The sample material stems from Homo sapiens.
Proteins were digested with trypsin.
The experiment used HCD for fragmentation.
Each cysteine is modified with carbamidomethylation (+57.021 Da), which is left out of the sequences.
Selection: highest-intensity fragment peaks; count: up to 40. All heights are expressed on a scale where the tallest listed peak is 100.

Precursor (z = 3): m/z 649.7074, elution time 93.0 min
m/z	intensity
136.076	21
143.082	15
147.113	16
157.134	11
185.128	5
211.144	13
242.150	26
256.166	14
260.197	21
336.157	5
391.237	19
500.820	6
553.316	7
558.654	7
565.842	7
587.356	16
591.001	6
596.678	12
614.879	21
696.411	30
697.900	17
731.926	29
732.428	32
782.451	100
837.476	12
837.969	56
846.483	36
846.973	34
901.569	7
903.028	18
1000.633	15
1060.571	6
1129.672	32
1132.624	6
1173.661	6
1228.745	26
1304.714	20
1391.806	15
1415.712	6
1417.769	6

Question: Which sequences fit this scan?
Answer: AALQTAYVEVQRLLMLK [almost certain]

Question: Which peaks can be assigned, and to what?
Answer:
m/z 782.451: y13 2+
m/z 837.969: y14-NH3 2+
m/z 846.483: y14 2+
m/z 1129.672: y9
m/z 732.428: y12 2+ iso1
m/z 696.411: y11 2+
m/z 731.926: y12 2+
m/z 242.150: int. LQ
m/z 1228.745: y10
m/z 136.076: imm Y
m/z 260.197: y2
m/z 614.879: y10 2+
m/z 391.237: y3
m/z 903.028: y15 2+
m/z 147.113: y1
m/z 1000.633: y8
m/z 1391.806: y11
m/z 143.082: b2
m/z 256.166: b3
m/z 837.476: y14-H2O 2+
m/z 157.134: int. AL-CO
m/z 901.569: y7
m/z 500.820: y8 2+
m/z 185.128: int. AL
m/z 336.157: int. TAY